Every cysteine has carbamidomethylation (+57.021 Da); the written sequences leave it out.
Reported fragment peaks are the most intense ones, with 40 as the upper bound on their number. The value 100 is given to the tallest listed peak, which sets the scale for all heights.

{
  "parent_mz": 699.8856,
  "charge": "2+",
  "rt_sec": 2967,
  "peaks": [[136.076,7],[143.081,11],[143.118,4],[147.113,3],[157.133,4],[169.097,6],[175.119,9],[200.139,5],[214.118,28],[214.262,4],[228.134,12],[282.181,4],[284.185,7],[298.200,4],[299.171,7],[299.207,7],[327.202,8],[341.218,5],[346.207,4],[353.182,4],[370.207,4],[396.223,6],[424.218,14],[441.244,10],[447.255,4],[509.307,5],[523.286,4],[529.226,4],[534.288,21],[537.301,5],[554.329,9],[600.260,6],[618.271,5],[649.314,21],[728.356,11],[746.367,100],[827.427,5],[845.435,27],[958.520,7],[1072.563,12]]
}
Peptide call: AAALNIVPN(deam)STGAAK (confidence 99%)
PTMs: deamidation on N9
Calculated monoisotopic mass: 1397.7514 Da
Precursor error: +3.7 ppm
Intensity explained: 82%
Order not shown by the fragments: G12-A14
Fragment annotation:
- y1, 147.113
- y4, 346.207
- y5, 447.255
- y6, 534.288
- y7, 649.314
- y8, 746.367
- y9, 845.435
- y10, 958.520
- y11, 1072.563
- b2, 143.081
- b3, 214.118
- b4, 327.202
- b5, 441.244
- b6, 554.329
- y2-H2O, 200.139
- y8-H2O, 728.356
- y9-H2O, 827.427
- b5-NH3, 424.218
- b6-NH3, 537.301
- a4, 299.207
- internal LN, 228.134
- internal ALN, 299.171
- internal LNI, 341.218
- internal AALN, 370.207
- internal PN(deam)STGA, 529.226

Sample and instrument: Proteolytic enzyme: trypsin. MS/MS acquired on Q Exactive.